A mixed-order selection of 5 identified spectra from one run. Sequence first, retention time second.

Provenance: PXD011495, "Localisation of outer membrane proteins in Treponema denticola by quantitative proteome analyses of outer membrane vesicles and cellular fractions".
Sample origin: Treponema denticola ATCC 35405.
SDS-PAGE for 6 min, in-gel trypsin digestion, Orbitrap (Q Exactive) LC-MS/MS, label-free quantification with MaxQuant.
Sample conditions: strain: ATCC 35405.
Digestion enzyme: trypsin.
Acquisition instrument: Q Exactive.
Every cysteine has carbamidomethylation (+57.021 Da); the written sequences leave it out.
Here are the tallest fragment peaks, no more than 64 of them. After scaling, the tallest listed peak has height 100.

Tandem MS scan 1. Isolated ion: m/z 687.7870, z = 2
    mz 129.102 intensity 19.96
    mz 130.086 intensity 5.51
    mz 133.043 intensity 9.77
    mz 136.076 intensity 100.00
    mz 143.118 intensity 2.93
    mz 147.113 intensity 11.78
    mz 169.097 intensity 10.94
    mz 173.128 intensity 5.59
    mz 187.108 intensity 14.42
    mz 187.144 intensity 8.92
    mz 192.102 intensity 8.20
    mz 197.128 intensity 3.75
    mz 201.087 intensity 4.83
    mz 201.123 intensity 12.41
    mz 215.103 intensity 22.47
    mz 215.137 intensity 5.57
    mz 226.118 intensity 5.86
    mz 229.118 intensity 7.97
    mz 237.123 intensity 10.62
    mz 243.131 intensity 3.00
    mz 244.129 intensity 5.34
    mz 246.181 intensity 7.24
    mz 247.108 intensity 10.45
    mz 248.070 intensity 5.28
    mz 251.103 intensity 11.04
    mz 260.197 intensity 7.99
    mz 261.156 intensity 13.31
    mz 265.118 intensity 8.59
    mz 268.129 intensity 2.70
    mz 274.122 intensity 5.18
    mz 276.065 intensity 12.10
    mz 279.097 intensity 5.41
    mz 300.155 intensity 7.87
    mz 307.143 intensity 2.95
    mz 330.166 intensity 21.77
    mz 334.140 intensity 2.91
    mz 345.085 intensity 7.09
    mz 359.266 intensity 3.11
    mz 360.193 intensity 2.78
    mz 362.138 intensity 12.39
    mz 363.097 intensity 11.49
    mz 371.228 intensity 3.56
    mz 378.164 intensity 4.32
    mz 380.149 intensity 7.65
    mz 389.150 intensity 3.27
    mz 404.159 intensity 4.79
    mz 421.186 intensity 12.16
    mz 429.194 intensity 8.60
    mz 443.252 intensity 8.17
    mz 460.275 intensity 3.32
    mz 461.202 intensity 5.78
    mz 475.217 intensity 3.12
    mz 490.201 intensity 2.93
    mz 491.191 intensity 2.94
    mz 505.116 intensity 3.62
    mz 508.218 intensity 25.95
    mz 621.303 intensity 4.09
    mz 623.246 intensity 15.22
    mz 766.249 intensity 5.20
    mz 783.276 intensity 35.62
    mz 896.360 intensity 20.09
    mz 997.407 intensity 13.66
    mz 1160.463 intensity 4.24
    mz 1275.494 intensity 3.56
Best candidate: VDYTLCDSCNK 0.99
Labelled peaks: y1 = 147.113, y2 = 261.156, y3 = 421.186, y4 = 508.218, y5 = 623.246, y6 = 783.276, y7 = 896.360, y8 = 997.407, y9 = 1160.463, y10 = 1275.494, b2 = 215.103, b3 = 378.164, y1-18 = 129.102, y1-17 = 130.086, y2-17 = 244.129, y3-17 = 404.159, y4-17 = 491.191, y6-17 = 766.249, b4-18 = 461.202, a2 = 187.108, TL-28 internal = 187.144, TL-18 internal = 197.128, TL internal = 215.137, YT-28 internal = 237.123, YT-18 internal = 247.108, SC internal = 248.070, DY-28 internal = 251.103, YT internal = 265.118, LC internal = 274.122, CD internal = 276.065, DY internal = 279.097, CDS-18 internal = 345.085, CDS internal = 363.097, LCD internal = 389.150, C(cam) immonium = 133.043, Y immonium = 136.076
Retention time: 38.2 min

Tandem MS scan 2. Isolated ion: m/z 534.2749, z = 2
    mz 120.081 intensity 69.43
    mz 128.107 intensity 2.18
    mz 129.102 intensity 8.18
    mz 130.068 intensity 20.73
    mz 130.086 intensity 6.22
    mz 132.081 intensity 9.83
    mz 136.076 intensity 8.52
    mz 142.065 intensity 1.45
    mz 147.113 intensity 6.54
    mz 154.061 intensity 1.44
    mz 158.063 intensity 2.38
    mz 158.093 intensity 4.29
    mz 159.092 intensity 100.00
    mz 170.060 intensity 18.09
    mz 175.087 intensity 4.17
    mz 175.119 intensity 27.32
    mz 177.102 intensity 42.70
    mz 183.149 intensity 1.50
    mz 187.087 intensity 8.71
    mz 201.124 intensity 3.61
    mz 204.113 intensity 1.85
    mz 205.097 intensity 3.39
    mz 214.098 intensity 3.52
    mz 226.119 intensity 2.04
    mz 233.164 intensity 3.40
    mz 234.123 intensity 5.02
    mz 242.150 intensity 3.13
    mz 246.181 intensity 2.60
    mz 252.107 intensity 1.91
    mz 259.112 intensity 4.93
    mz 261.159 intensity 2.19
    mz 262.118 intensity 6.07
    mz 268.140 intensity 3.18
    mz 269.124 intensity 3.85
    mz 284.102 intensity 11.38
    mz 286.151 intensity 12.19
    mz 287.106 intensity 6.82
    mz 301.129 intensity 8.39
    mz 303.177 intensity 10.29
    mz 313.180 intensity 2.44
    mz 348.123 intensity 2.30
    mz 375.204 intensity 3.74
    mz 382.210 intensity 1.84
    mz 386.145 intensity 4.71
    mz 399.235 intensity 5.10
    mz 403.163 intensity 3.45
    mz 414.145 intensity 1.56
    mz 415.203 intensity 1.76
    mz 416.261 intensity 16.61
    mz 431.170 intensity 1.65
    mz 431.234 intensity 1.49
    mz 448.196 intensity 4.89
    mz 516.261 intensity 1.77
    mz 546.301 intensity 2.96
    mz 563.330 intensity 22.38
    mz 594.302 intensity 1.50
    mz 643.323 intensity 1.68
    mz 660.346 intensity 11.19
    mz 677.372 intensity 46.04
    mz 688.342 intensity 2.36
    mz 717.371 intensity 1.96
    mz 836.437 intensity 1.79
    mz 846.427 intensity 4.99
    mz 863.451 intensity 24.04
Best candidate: GFWNFLQR 0.99
Labelled peaks: y1 = 175.119, y2 = 303.177, y3 = 416.261, y4 = 563.330, y5 = 677.372, y6 = 863.451, b2 = 205.097, y1-17 = 158.093, y2-17 = 286.151, y3-17 = 399.235, y4-17 = 546.301, y5-17 = 660.346, y6-17 = 846.427, b2-18 = 187.087, a2 = 177.102, FL-28 internal = 233.164, NF-28 internal = 234.123, LQ internal = 242.150, FL internal = 261.159, NF internal = 262.118, WN internal = 301.129, NFL internal = 375.204, FWN internal = 448.196, F immonium = 120.081, W immonium = 159.092
Retention time: 77.2 min

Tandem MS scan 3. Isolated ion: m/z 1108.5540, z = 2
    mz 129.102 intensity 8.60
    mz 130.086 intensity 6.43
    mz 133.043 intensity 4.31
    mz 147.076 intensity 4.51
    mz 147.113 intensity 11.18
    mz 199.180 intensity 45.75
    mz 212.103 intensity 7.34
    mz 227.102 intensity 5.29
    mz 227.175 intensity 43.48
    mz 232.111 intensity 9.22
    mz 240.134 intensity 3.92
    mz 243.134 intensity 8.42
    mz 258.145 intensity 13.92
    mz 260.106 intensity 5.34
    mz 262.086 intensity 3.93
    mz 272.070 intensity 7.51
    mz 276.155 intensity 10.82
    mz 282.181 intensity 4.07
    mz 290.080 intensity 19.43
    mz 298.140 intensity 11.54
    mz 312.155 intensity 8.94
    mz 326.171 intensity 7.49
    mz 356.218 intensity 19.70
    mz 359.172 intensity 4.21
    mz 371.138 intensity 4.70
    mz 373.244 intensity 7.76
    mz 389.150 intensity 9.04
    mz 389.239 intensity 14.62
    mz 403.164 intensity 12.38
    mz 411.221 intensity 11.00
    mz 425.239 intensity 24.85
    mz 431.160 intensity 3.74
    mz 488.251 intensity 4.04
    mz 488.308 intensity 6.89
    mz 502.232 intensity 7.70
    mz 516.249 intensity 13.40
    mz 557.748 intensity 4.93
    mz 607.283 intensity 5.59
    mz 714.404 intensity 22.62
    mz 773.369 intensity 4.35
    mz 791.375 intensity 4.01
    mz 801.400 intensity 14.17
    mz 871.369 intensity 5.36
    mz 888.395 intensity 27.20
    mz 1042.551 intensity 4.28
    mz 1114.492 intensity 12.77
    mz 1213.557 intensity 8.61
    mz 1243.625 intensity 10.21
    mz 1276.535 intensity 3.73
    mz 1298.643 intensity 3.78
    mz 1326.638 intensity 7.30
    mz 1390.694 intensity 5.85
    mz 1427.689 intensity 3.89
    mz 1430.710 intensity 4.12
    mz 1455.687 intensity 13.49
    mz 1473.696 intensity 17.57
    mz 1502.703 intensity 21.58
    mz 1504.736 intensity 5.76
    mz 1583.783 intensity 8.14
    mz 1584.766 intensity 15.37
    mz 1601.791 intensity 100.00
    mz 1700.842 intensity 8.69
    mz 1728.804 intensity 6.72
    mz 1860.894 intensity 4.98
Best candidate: IIECVPNFSNGRDPEVLEK 0.99
Labelled peaks: y1 = 147.113, y2 = 276.155, y3 = 389.239, y4 = 488.308, y6 = 714.404, y9 = 1042.551, y11 = 1243.625, y12 = 1390.694, y13 = 1504.736, y14 = 1601.791, y14^2 = 801.400, y16 = 1860.894, b2 = 227.175, b3 = 356.218, b4 = 516.249, b13 = 1502.703, b15 = 1728.804, y1-18 = 129.102, y1-17 = 130.086, y2-18 = 258.145, y14-18 = 1583.783, y14-17 = 1584.766, b11-18 = 1213.557, b14-18^2 = 791.375, a2 = 199.180, a4 = 488.251, PN internal = 212.103, PE internal = 227.102, CV-28 internal = 232.111, IE internal = 243.134, CV internal = 260.106, EC-28 internal = 262.086, EC-18 internal = 272.070, EC internal = 290.080, PEV internal = 326.171, PNF internal = 359.172, ECV-18 internal = 371.138, ECV internal = 389.150, IEC internal = 403.164, IECV internal = 502.232, C(cam) immonium = 133.043
Retention time: 61.9 min

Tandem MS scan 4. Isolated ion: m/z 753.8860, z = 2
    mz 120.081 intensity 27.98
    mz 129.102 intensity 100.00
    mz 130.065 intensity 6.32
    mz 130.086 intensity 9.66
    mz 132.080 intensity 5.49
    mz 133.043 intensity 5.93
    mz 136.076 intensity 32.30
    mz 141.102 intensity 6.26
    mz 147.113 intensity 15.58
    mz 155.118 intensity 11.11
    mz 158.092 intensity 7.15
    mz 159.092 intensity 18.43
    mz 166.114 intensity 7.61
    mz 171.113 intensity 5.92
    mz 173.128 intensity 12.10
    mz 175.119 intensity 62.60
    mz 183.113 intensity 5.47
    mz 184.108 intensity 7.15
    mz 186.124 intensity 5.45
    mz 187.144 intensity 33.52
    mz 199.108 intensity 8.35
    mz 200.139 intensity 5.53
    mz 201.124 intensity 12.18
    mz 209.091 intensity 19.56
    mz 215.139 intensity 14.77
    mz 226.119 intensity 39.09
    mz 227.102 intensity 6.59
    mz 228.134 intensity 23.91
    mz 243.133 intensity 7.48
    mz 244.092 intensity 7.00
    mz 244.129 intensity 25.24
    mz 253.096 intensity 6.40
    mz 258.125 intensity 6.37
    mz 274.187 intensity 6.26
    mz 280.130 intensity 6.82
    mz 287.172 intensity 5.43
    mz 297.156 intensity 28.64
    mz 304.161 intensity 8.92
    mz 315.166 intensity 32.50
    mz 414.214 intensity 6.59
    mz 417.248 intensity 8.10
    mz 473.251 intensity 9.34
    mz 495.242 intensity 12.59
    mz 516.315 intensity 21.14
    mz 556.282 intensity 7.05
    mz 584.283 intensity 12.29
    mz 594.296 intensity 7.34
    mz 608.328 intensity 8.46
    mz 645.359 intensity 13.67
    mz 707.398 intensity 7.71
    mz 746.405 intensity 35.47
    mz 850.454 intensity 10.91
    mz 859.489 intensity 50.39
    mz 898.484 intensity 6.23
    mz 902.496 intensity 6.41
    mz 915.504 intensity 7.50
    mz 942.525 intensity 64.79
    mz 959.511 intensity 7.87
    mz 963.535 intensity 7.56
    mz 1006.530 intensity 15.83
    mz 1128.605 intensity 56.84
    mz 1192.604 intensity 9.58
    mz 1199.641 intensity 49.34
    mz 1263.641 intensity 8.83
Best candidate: DKAWM(ox)LTEVIER 0.99
Labelled peaks: y1 = 175.119, y2 = 304.161, y3 = 417.248, y4 = 516.315, y5 = 645.359, y6 = 746.405, y7 = 859.489, y8 = 1006.530, y9 = 1192.604, y10 = 1263.641, b2 = 244.129, b3 = 315.166, y1-17 = 158.092, y8-64 = 942.525, y9-64 = 1128.605, y10-64 = 1199.641, b2-18 = 226.119, b2-17 = 227.102, b3-18 = 297.156, b5-64 = 584.283, a3 = 287.172, W immonium = 159.092
Retention time: 65.2 min

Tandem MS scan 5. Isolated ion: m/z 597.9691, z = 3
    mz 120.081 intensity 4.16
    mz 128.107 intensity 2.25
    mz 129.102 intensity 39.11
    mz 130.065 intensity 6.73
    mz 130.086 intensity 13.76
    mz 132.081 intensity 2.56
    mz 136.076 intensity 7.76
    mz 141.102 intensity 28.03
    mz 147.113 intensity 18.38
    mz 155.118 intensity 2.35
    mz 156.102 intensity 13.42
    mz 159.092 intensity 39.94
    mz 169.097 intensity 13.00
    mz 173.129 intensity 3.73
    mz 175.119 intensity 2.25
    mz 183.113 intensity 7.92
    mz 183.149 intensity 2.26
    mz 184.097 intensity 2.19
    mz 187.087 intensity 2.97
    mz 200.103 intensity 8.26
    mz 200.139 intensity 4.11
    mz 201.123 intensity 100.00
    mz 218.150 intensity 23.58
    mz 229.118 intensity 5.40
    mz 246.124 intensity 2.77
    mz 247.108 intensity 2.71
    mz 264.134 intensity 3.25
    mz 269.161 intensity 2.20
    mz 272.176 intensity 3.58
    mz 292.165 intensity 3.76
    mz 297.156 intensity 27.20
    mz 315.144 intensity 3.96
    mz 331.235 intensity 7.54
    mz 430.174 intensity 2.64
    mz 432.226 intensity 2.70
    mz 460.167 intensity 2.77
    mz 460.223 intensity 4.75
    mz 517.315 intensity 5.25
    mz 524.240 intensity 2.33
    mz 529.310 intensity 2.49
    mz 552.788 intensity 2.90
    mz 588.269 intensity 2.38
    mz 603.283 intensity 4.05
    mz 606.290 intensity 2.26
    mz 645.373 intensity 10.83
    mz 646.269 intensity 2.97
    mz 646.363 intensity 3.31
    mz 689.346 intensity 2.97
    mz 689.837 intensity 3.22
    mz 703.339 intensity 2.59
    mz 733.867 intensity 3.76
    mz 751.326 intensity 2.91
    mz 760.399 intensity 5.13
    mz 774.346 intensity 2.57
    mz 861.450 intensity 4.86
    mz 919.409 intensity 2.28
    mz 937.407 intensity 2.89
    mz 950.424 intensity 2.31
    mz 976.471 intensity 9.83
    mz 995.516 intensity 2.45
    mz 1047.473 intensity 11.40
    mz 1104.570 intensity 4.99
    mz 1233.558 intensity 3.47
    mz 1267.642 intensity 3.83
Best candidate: DIPAQYKDTDGAWIAK 0.99
Labelled peaks: y1 = 147.113, y2 = 218.150, y3 = 331.235, y4 = 517.315, y6 = 645.373, y7 = 760.399, y8 = 861.450, y9 = 976.471, y10 = 1104.570, y10^2 = 552.788, y11 = 1267.642, y13^2 = 733.867, b2 = 229.118, y1-18 = 129.102, y1-17 = 130.086, y2-18 = 200.139, y12-18^2 = 689.346, y12-17^2 = 689.837, a2 = 201.123, PA-28 internal = 141.102, PA internal = 169.097, AQ internal = 200.103, YK internal = 292.165, PAQ internal = 297.156, GAW internal = 315.144, DGAW internal = 430.174, PAQY internal = 460.223, PAQYKD internal = 703.339, Y immonium = 136.076, W immonium = 159.092
Retention time: 56.2 min